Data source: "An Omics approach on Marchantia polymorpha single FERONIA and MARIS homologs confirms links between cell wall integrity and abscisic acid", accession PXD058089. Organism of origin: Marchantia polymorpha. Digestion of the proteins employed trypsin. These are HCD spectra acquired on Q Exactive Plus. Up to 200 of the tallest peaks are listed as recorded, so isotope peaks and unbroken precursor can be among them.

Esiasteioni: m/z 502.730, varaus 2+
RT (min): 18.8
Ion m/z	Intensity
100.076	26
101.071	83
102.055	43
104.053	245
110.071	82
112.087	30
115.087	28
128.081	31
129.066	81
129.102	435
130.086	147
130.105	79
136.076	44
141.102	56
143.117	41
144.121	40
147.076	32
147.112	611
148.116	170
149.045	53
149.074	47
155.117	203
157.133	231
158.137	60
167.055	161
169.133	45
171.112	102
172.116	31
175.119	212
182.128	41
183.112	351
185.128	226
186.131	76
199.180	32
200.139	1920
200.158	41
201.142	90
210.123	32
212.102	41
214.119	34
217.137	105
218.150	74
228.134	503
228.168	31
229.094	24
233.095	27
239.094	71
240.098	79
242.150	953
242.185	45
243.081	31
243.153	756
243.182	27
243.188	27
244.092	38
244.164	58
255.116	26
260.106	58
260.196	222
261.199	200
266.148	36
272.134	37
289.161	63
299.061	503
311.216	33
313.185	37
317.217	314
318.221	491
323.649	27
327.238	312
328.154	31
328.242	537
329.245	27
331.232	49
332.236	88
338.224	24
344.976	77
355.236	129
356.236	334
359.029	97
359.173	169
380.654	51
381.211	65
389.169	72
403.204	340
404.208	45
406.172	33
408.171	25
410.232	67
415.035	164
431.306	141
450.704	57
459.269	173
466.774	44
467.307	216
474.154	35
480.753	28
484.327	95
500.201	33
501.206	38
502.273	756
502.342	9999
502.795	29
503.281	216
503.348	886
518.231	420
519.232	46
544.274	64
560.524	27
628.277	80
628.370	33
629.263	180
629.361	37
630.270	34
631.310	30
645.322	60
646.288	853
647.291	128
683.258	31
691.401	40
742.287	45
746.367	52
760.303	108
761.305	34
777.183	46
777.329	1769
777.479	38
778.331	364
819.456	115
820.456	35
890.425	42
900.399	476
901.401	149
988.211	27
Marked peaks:
175.119,y1 +R
289.161,y2 +N
403.204,y3 +N
518.231,y4 +D
646.288,y5 +Q
323.649,y5++
777.329,y6 +M
389.169,y6++
228.134,b2 +NL
359.173,b3 +M
272.134,y2-NH3
628.277,y5-H2O
629.263,y5-NH3
760.303,y6-NH3
380.654,y6-NH3++
210.123,b2-H2O
200.139,a2
229.094,internal NN
244.092,internal QD
260.106,internal MQ
101.071,Q immonium
104.053,M immonium
112.087,R-NH3 immonium
201.142,a2 isotope
404.208,y3 isotope
519.232,y4 isotope
630.270,y5-NH3 isotope
647.291,y5 isotope
761.305,y6-NH3 isotope
778.331,y6 isotope
Call: NLMQDNNR
Match probability: 0.90
Mods: none
Molecular formula: C38H65N15O15S
Calculated monoisotopic mass: 1003.4505 Da
Bond coverage: 6 of 7
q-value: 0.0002
Neutral mass: 1003.445 Da
Residues whose order the peaks leave open: N1-L2